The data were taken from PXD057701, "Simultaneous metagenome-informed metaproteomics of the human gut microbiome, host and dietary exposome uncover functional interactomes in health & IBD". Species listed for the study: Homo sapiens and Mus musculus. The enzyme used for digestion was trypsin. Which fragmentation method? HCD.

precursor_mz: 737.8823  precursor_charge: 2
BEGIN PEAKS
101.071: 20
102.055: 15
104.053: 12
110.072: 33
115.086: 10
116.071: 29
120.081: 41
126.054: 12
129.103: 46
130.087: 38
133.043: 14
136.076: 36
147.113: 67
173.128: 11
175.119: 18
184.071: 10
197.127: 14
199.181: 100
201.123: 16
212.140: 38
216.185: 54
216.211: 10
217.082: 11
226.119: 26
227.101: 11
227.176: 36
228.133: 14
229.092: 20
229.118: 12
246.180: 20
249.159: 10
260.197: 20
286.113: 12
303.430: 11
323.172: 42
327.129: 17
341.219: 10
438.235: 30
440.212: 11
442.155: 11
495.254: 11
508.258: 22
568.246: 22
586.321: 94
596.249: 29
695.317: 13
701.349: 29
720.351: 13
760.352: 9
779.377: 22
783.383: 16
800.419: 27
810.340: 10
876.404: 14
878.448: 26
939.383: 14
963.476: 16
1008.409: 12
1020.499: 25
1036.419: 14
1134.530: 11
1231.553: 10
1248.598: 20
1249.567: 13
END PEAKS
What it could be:
  IINNGYVDPNDIK, probability 99%
Modifications: none | Molecular formula: C65H103N17O22 | Monoisotopic mass: 1473.7464 Da | Precursor mass error: +2.5 ppm | Explained intensity: 51% | Bonds covered: 9 of 12 | Organism: Mus musculus | Measured neutral mass: 1473.750 Da | Order not fixed by the main ion series: P9-D11
Ions assigned: 147.113 -> y1 +K, 260.197 -> y2 +I, 586.321 -> y5 +PND, 701.349 -> y6 +D, 800.419 -> y7 +V, 963.476 -> y8 +Y, 1020.499 -> y9 +G, 1248.598 -> y11 +NN, 227.176 -> b2 +II, 341.219 -> b3 +N, 129.103 -> y1-H2O, 130.087 -> y1-NH3, 783.383 -> y7-NH3, 1231.553 -> y11-NH3, 438.235 -> b4-NH3, 495.254 -> b5-NH3, 199.181 -> a2, 201.123 -> internal-DI-CO, 228.133 -> internal-IN, 229.092 -> internal-NN, 229.118 -> internal-DI, 286.113 -> internal-NNG, 327.129 -> internal-DPN, 440.212 -> internal-PNDI, 442.155 -> internal-DPND, 136.076 -> immonium Y